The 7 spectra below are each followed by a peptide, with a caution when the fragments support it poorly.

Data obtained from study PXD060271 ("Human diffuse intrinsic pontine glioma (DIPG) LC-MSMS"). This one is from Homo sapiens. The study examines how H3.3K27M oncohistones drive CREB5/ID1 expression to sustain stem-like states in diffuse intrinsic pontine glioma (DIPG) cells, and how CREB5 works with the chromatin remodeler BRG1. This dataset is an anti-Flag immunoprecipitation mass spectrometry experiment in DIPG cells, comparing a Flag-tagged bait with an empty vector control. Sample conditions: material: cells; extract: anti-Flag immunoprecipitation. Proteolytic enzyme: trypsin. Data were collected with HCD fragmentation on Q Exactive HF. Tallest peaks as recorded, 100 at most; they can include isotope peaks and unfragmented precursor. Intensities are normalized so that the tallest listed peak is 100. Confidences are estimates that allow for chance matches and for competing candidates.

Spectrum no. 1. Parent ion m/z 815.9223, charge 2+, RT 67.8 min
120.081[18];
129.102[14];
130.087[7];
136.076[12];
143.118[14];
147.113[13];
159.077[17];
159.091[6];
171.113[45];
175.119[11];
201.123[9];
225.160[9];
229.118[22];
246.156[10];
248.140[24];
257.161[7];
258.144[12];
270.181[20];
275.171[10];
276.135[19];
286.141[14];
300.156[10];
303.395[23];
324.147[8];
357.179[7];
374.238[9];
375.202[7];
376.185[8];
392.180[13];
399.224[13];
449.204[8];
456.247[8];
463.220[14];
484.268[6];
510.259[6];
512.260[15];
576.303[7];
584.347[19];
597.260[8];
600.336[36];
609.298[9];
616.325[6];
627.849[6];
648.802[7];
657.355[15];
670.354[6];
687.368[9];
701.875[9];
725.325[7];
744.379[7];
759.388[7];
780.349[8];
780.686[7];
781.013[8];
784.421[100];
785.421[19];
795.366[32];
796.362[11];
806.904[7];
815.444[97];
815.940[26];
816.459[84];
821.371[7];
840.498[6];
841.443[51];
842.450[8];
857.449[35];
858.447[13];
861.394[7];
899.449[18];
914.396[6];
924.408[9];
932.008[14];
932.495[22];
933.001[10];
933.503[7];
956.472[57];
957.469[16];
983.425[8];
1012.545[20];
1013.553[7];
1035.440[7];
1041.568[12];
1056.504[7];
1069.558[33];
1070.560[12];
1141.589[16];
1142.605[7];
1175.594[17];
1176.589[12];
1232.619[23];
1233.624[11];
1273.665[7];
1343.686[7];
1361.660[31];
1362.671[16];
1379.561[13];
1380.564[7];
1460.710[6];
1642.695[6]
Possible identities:
- VAVEYLD(+57.02)PSPEVQK (confidence 55%)
- VAVE(+57.02)YLDPSPEVQK (confidence 10%)
- VAVEYLDPSPE(+57.02)VQK (confidence 10%)
The fragments leave the site open.
Observed mass: 1629.830 Da
Peaks accounted for, assuming the first: 129.102: y1-H2O, 130.087: y1-NH3, 136.076: imm Y, 143.118: a2, 147.113: y1, 171.113: b2, 257.161: y2-H2O, 258.144: y2-NH3, 270.181: b3, 275.171: y2, 300.156: internal AVE, 357.179: internal EVQ, 374.238: y3, 392.180: internal VEY, 399.224: b4, 449.204: internal YLD(+57.02), 463.220: internal AVEY, 510.259: internal PSPEV, 600.336: y5, 657.355: b6-H2O, 687.368: y6, 784.421: y7, 785.421: y7+i, 956.472: y8, 957.469: y8+i, 1069.558: y9, 1070.560: y9+i, 1232.619: y10, 1233.624: y10+i, 1361.660: y11, 1362.671: y11+i

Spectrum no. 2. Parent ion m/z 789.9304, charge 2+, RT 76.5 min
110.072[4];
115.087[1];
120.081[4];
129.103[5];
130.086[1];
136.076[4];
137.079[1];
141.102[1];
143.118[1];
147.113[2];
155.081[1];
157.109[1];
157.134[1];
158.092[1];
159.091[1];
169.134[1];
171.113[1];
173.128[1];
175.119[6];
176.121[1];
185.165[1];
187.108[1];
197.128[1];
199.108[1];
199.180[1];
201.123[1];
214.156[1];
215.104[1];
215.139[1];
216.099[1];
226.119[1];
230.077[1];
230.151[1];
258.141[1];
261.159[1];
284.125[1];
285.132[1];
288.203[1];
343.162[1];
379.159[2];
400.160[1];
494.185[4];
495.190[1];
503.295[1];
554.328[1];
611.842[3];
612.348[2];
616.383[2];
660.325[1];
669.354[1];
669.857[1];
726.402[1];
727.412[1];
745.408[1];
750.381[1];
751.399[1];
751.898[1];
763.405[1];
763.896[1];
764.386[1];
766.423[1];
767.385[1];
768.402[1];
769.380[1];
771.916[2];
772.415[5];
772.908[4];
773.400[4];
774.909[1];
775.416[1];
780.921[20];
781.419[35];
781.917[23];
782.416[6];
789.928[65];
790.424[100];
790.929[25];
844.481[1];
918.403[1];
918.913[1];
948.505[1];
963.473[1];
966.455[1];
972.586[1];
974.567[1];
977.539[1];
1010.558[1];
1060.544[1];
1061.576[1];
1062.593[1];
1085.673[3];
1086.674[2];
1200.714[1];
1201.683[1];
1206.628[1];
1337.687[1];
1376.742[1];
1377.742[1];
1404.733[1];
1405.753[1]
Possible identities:
- QLDDLKVELSQLR with a sodium ion in place of a proton (+21.982 Da); the site is not settled (confidence 90%)
Observed mass: 1577.846 Da
Peaks accounted for: 157.109: y1-H2O, 158.092: y1-NH3, 173.128: internal LS-CO, 175.119: y1, 176.121: y1+i, 201.123: internal LS, 214.156: a2, 216.099: internal SQ, 288.203: y2, 379.159: b3, 494.185: b4, 495.190: b4+i, 503.295: y4, 616.383: y5, 669.354: y11²⁺, 669.857: y11²⁺+i, 727.412: y6-H2O, 780.921: prec-H2O²⁺, 781.419: prec-NH3²⁺, 781.917: prec-NH3²⁺+i, 782.416: prec-NH3²⁺+2i, 789.928: prec²⁺, 790.424: prec²⁺+i, 790.929: prec²⁺+2i, 844.481: y7, 963.473: b8, 972.586: y8, 1085.673: y9, 1086.674: y9+i, 1337.687: y11, 1376.742: a12, 1377.742: a12+i, 1404.733: b12

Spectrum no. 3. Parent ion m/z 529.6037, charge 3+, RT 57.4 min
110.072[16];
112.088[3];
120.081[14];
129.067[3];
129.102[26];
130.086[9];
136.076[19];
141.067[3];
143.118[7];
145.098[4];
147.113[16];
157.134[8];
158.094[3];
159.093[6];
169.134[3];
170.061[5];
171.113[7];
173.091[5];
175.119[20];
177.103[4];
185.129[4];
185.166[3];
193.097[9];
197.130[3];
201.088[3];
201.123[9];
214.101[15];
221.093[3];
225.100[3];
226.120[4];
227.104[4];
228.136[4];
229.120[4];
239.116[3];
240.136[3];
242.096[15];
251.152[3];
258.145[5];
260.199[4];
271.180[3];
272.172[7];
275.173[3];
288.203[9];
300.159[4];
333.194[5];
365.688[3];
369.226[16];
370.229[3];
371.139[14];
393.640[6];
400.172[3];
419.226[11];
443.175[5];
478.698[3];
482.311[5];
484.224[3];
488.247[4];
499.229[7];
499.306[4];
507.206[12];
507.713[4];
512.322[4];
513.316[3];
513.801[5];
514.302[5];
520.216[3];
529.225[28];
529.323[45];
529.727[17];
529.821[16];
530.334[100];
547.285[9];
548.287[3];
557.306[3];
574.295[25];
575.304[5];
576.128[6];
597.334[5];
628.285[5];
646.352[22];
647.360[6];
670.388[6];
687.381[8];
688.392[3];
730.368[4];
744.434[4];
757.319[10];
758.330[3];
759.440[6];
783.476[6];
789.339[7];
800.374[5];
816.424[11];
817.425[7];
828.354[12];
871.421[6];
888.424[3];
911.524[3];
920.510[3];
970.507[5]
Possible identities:
- C(+71.04)PQVEEAIVQSGQK (confidence 70%)
Observed mass: 1585.789 Da
Peaks accounted for: 129.102: y1-H2O, 130.086: y1-NH3, 147.113: y1, 258.145: y2-NH3, 275.173: y2, 400.172: b3, 419.226: y4, 499.229: b4, 547.285: y5, 548.287: y5+i, 628.285: b5, 646.352: y6, 647.360: y6+i, 757.319: b6, 758.330: b6+i, 759.440: y7, 828.354: b7

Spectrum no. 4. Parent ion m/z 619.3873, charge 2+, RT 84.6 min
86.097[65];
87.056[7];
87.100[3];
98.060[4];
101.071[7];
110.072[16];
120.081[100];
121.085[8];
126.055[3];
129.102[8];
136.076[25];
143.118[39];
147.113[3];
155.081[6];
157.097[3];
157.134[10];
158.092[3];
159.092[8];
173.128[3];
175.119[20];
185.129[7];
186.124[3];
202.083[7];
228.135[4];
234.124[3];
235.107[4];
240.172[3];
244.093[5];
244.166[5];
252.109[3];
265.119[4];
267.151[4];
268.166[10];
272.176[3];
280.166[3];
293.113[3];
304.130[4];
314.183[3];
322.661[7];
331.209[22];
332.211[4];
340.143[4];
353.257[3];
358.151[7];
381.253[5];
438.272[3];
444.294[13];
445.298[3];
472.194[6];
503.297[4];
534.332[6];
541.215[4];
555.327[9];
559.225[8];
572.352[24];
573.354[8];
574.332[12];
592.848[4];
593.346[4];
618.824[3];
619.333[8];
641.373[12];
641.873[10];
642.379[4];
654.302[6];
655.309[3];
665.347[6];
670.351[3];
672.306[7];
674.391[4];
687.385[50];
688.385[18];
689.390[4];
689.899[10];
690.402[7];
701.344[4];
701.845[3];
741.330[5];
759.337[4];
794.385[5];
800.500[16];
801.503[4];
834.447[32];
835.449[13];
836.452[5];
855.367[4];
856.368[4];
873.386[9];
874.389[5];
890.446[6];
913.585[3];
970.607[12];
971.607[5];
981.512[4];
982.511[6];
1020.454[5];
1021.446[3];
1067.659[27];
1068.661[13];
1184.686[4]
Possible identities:
- (+57.02)-IPGIIIAASAVR (confidence 85%)
PTMs: carbamidomethylation on the N-terminus
Mass error: +3.7 ppm
Observed mass: 1236.760 Da
Stretches of unproven order: A8-V11
Peaks accounted for: 86.097: imm L/I, 87.100: imm L/I+i, 143.118: a1, 158.092: y1-NH3, 175.119: y1, 240.172: a2, 268.166: b2, 381.253: internal PGII, 438.272: b4, 503.297: y5, 534.332: y11²⁺, 574.332: y6, 800.500: y8, 801.503: y8+i, 913.585: y9, 970.607: y10, 971.607: y10+i, 1067.659: y11, 1068.661: y11+i

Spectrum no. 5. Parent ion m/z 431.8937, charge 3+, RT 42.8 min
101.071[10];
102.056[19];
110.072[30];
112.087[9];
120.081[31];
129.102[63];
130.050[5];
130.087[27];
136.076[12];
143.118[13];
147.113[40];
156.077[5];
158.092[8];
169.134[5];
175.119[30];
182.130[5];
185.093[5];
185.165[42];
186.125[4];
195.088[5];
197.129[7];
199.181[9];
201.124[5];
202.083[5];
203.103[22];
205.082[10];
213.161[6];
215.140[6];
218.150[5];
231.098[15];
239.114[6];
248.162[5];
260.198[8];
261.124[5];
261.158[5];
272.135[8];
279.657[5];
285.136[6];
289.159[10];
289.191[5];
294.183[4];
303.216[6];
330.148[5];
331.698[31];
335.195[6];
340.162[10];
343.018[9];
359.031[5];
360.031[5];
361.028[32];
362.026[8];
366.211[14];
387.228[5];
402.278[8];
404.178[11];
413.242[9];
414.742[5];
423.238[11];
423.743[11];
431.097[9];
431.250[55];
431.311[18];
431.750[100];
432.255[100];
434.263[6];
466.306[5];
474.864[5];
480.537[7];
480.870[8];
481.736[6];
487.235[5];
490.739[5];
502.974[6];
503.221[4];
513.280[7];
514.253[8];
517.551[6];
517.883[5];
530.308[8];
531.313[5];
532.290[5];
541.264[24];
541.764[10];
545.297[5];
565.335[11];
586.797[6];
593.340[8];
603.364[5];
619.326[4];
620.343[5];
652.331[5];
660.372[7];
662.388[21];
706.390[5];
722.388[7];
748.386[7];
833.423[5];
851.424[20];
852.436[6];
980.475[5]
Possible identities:
- VITEEEK(+57.02)NFK (confidence 65%)
- VITEEE(+57.02)KNFK (confidence 10%)
The fragments leave the site open.
Observed mass: 1292.659 Da
Peaks accounted for, assuming the first: 102.056: imm E, 120.081: imm F, 129.102: y1-H2O, 130.087: y1-NH3, 147.113: y1, 185.165: a2, 213.161: b2, 294.183: y2, 481.736: y7-H2O²⁺, 490.739: y7²⁺, 541.264: y8²⁺, 541.764: y8²⁺+i, 593.340: y4, 722.388: y5, 833.423: y6-H2O, 851.424: y6, 980.475: y7

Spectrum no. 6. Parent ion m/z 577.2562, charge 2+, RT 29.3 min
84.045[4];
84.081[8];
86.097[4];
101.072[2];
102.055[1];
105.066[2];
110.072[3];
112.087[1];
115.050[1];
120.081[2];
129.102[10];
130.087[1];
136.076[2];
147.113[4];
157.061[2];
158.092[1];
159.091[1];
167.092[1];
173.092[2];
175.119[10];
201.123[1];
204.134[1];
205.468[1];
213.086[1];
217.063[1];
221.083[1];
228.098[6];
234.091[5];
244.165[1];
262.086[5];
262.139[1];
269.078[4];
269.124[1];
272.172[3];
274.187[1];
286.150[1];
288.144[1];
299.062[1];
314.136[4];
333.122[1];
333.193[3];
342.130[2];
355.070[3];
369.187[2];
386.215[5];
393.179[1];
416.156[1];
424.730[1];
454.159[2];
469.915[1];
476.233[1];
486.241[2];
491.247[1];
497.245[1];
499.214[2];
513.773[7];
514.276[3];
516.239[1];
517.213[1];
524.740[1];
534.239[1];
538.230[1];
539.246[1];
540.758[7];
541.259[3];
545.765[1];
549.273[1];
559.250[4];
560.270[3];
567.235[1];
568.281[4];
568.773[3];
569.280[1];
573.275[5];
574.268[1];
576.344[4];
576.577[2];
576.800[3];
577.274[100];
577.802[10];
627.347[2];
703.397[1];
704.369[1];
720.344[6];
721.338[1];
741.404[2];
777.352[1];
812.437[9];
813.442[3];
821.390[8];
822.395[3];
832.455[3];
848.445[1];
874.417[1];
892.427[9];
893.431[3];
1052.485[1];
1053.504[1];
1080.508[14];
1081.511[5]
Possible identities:
- SC(+71.04)ATFSSSHR (confidence 75%)
Observed mass: 1152.498 Da
Peaks accounted for: 110.072: imm H, 112.087: imm R-NH3, 120.081: imm F, 158.092: y1-NH3, 175.119: y1, 234.091: a2, 262.086: b2, 333.122: b3, 416.156: b4-H2O, 486.241: y4, 524.740: y9-H2O²⁺, 573.275: y5, 720.344: y6, 821.390: y7, 822.395: y7+i, 874.417: y8-H2O, 892.427: y8, 893.431: y8+i

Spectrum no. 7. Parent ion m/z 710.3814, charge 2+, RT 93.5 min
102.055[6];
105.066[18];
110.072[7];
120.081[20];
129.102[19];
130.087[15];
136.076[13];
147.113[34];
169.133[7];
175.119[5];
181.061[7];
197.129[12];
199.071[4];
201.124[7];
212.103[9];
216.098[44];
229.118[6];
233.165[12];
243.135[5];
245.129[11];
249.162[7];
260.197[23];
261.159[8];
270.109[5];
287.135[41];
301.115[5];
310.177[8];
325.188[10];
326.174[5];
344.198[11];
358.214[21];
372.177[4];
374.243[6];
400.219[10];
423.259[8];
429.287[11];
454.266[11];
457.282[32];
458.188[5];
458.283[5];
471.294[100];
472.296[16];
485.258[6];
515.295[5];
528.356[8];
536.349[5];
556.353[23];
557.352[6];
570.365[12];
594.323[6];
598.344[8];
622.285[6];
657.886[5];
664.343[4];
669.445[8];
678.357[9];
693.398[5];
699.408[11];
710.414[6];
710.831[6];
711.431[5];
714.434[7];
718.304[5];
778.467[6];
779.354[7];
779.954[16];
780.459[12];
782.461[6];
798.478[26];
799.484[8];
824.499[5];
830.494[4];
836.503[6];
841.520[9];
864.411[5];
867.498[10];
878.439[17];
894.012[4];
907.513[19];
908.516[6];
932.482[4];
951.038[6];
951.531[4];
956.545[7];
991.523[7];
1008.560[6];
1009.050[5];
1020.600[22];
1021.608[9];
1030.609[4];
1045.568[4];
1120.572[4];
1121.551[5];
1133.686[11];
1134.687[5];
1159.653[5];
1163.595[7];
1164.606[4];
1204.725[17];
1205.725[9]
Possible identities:
- VPFLVLEC(+47.98)PNLK (confidence 90%)
PTMs: trioxidation on C8
Mass error: +0.2 ppm
Observed mass: 1418.748 Da
Stretches of unproven order: V1-P2, L6-E7
Peaks accounted for: 102.055: imm E, 120.081: imm F, 129.102: y1-H2O, 130.087: y1-NH3, 147.113: y1, 169.133: a2, 197.129: b2, 260.197: y2, 325.188: internal PNL, 344.198: b3, 358.214: internal PFL, 374.243: y3, 429.287: a4, 454.266: y4-NH3, 457.282: b4, 458.283: b4+i, 471.294: y4, 472.296: y4+i, 528.356: a5, 556.353: b5, 557.352: b5+i, 570.365: internal PFLVL, 622.285: y5, 699.408: internal PFLVLE, 798.478: b7, 799.484: b7+i, 864.411: y7